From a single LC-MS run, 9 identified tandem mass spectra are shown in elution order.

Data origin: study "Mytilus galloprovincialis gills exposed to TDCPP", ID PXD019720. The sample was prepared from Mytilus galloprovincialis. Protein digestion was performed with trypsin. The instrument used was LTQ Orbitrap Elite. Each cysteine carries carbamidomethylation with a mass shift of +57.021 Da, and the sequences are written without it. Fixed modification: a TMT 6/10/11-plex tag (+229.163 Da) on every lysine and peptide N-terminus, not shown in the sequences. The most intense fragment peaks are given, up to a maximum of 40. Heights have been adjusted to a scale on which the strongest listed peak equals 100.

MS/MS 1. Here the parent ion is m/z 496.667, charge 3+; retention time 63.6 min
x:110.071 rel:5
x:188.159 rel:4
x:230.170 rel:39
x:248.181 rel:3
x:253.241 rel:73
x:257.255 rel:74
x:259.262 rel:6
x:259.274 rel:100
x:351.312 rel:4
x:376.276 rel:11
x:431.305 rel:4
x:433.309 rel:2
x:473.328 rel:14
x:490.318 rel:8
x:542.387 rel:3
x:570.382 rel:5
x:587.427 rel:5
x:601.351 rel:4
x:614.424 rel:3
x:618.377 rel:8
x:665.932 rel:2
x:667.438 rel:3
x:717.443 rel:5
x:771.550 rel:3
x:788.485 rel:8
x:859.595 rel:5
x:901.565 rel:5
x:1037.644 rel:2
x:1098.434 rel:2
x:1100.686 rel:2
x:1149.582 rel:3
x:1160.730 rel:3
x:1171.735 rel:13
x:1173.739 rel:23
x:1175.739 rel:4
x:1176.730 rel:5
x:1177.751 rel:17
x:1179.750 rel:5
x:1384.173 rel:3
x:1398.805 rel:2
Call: KLAVQNK, 0.90
Backbone bonds with an ion: 6 of 6
Labelled peaks: 230.17 (whole tag) | 376.28 (y1) | 490.32 (y2) | 587.43 (b1) | 601.35 (y3-NH3) | 618.38 (y3) | 717.44 (y4) | 771.55 (b3) | 788.49 (y5) | 901.57 (y6)

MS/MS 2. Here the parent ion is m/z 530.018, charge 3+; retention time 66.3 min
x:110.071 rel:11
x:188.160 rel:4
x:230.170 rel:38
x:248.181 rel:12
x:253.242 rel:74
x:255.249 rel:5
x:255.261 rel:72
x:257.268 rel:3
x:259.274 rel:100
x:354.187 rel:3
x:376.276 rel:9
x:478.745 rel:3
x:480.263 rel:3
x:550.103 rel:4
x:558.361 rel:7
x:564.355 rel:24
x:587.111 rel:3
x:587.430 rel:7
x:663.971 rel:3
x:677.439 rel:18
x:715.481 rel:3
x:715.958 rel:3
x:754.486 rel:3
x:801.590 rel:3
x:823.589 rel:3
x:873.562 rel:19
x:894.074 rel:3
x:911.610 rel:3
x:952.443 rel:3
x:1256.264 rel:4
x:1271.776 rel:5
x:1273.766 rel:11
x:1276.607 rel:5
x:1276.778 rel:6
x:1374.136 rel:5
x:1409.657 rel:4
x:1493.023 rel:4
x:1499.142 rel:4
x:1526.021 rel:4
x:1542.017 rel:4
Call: KQPVISTK, 0.99
Backbone bonds with an ion: 5 of 7
Labelled peaks: 230.17 (whole tag) | 376.28 (y1) | 564.36 (y3) | 587.43 (b1) | 677.44 (y4) | 715.48 (b2) | 873.56 (y6) | 911.61 (b4)

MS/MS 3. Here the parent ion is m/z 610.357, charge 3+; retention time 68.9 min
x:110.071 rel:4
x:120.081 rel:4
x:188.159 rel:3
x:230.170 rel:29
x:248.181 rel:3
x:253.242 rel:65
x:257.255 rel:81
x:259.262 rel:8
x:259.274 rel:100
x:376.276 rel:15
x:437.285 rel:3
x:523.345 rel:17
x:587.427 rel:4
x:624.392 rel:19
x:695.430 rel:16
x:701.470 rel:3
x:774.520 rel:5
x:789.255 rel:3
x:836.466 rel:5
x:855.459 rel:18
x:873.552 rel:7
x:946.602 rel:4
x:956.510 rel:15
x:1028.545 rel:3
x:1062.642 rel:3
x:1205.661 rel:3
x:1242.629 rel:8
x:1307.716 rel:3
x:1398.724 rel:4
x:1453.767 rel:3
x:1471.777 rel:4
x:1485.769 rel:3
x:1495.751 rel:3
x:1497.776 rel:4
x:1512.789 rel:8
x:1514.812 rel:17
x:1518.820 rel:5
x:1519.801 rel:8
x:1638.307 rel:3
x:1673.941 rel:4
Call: KNTATCATFK, 0.99
Backbone bonds with an ion: 8 of 9
Labelled peaks: 120.08 (Imm-F) | 230.17 (whole tag) | 376.28 (y1) | 437.29 (b4(2+)) | 523.35 (y2) | 587.43 (b1) | 624.39 (y3) | 695.43 (y4) | 701.47 (b2) | 774.52 (a3) | 855.46 (y5) | 873.55 (b4) | 956.51 (y6) | 1205.66 (b7) | 1242.63 (y9) | 1453.77 (b9)

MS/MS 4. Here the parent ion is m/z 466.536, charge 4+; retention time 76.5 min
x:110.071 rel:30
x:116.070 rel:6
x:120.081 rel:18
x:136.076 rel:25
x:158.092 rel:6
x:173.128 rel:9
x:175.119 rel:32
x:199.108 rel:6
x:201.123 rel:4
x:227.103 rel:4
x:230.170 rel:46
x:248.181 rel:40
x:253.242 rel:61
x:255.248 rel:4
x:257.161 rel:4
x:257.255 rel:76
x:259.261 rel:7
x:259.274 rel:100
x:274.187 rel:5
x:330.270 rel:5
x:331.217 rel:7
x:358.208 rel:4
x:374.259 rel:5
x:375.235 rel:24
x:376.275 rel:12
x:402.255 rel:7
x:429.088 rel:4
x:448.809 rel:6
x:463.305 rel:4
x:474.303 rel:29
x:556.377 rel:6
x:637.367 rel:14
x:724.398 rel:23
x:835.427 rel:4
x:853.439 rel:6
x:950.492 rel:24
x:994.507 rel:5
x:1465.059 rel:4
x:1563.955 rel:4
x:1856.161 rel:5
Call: RLGKPESYVTVR, 0.99
Backbone bonds with an ion: 9 of 11
Labelled peaks: 136.08 (Imm-Y) | 158.09 (y1-NH3) | 175.12 (y1) | 230.17 (whole tag) | 257.16 (y2-NH3) | 274.19 (y2) | 358.21 (y3-NH3) | 375.24 (y3) | 448.81 (b4-NH3(2+)) | 474.30 (y4) | 556.38 (b3) | 637.37 (y5) | 724.40 (y6) | 835.43 (y7-H2O) | 853.44 (y7) | 950.49 (y8)

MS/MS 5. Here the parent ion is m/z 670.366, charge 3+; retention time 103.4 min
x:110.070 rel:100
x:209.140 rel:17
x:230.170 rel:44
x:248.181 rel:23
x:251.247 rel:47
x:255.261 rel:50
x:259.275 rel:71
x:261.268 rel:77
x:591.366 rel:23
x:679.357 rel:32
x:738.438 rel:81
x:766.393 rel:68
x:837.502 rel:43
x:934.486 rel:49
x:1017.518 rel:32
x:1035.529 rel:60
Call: FGSASSPATHVFNTK, 0.99
Backbone bonds with an ion: 7 of 14
Labelled peaks: 110.07 (Imm-H) | 230.17 (whole tag) | 591.37 (y3) | 679.36 (b5) | 738.44 (y4) | 766.39 (b6) | 837.50 (y5) | 934.49 (b8) | 1017.52 (b9-H2O) | 1035.53 (b9)

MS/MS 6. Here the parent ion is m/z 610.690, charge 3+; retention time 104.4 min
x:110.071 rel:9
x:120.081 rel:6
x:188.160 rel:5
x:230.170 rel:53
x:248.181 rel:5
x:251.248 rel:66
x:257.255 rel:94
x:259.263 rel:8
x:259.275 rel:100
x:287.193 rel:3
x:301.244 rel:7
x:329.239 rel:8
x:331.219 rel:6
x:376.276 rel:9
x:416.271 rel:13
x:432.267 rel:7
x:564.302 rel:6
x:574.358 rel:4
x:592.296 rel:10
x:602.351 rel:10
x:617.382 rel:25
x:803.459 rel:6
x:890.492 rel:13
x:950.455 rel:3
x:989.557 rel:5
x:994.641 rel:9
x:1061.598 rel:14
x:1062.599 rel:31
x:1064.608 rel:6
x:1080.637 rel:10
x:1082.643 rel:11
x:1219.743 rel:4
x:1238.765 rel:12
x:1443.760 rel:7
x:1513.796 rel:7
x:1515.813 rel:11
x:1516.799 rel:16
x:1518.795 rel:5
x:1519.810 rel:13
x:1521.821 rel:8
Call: TTCPFGGFKK, 0.90
Backbone bonds with an ion: 6 of 9
Labelled peaks: 120.08 (Imm-F) | 230.17 (whole tag) | 331.22 (b1) | 376.28 (y1) | 432.27 (b2) | 564.30 (a3) | 592.30 (b3) | 950.46 (b7) | 994.64 (y5) | 1238.77 (y7)

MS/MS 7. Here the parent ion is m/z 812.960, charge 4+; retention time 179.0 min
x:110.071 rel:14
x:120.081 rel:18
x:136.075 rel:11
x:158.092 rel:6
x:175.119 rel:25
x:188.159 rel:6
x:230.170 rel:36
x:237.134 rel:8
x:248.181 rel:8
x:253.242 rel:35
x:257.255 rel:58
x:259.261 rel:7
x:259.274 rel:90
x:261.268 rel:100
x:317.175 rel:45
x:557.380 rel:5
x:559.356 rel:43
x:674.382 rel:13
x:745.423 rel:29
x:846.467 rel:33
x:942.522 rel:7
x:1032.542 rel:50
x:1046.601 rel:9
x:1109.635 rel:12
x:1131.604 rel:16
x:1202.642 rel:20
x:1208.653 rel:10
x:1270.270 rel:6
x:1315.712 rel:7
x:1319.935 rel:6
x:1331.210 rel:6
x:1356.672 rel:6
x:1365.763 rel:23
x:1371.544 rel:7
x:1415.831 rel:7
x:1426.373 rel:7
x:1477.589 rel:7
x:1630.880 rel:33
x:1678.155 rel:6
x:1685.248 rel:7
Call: SKLQSFSEPRPAFLAVWTADTVALR, 0.90
Backbone bonds with an ion: 11 of 24
Labelled peaks: 120.08 (Imm-F) | 158.09 (y1-NH3) | 175.12 (y1) | 230.17 (whole tag) | 559.36 (y5) | 674.38 (y6) | 745.42 (y7) | 846.47 (y8) | 942.52 (y17(2+)) | 1032.54 (y9) | 1131.60 (y10) | 1202.64 (y11) | 1315.71 (y12) | 1365.76 (b8) | 1630.88 (y15)

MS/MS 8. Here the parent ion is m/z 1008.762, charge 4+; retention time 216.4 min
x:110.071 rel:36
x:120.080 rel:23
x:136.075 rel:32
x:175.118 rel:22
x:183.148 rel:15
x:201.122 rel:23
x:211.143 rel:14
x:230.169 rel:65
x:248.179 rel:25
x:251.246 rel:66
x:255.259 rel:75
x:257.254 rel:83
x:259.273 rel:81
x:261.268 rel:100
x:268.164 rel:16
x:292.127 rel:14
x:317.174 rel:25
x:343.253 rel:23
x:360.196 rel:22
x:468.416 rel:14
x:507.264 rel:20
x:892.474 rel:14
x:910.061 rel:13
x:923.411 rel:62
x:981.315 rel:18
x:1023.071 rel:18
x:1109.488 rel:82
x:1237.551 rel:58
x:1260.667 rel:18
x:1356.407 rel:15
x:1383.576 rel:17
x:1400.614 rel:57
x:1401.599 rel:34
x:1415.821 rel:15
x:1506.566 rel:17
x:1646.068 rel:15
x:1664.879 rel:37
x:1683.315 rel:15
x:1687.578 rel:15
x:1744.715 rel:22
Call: LHAAYVRPGGVAQDLPLGLMDDIYQWCQQFGQR, 0.90
Backbone bonds with an ion: 10 of 32
Labelled peaks: 110.07 (Imm-H) | 120.08 (Imm-F) | 136.08 (Imm-Y) | 175.12 (y1) | 230.17 (whole tag) | 268.16 (int(PLG)) | 343.25 (b1) | 360.20 (y3) | 507.26 (y4) | 923.41 (y7) | 1023.07 (b18(2+)) | 1109.49 (y8) | 1237.55 (y9) | 1383.58 (y10-NH3) | 1400.61 (y10) | 1664.88 (b14)

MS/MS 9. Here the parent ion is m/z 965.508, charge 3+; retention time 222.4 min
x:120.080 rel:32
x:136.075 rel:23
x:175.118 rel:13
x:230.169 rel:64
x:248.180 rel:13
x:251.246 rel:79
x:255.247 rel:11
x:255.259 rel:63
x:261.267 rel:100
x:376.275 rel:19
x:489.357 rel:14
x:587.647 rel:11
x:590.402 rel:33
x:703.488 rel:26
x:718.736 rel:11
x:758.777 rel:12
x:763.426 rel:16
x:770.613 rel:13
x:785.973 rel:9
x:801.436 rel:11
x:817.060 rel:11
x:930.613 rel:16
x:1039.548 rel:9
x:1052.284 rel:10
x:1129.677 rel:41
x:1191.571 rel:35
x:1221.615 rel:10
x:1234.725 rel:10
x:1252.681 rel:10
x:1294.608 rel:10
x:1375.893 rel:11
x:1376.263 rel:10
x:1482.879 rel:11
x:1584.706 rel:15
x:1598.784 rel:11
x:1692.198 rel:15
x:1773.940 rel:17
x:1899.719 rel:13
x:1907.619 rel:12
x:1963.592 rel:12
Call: RPYGGGEMNMFNFAYNLITLK, 0.90
Backbone bonds with an ion: 6 of 20
Labelled peaks: 120.08 (Imm-F) | 136.08 (Imm-Y) | 230.17 (whole tag) | 376.28 (y1) | 489.36 (y2) | 590.40 (y3) | 703.49 (y4) | 930.61 (y6) | 1191.57 (b9)